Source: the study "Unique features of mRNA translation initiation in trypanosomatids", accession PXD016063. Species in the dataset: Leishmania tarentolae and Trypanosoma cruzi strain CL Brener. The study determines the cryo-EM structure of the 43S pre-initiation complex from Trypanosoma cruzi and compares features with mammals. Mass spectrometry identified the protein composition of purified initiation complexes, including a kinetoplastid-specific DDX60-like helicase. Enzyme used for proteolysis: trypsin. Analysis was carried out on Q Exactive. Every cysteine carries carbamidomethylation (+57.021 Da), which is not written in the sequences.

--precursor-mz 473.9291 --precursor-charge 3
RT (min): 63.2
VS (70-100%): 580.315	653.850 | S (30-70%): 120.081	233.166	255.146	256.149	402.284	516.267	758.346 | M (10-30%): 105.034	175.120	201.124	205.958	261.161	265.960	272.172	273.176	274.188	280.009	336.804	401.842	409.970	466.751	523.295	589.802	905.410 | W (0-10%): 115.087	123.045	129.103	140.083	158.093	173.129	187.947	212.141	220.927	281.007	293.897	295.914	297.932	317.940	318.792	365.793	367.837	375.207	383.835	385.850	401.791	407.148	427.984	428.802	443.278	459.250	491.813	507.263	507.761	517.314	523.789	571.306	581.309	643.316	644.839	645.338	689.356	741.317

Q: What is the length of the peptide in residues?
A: It contains 12 residues.

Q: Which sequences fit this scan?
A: LFNLSRGDDVRK [high]

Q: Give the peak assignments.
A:
ion	m/z
y3	402.284
y4	517.314
y6	689.356
y8^2	466.751
y9^2	523.295
y10^2	580.315
y11^2	653.850
b2	261.161
b3	375.207
y1-H2O	129.103
y10-H2O^2	571.306
y11-H2O^2	644.839
y11-NH3^2	645.338
a2	233.166
int. LS-CO	173.129
int. LS	201.124
immonium F	120.081

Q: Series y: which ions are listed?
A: y3, y4, y6, y8, y9, y10 and y11.

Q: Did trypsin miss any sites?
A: Yes, 2; the enzyme did not cut after R6 and R11.

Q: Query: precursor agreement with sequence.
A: The calculated m/z comes out at 473.9283, for an error of +1.7 ppm.

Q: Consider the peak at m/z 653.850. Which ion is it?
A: m/z 653.850 corresponds to y11^2, i.e. the last 11 residues (FNLSRGDDVRK), charge 2+.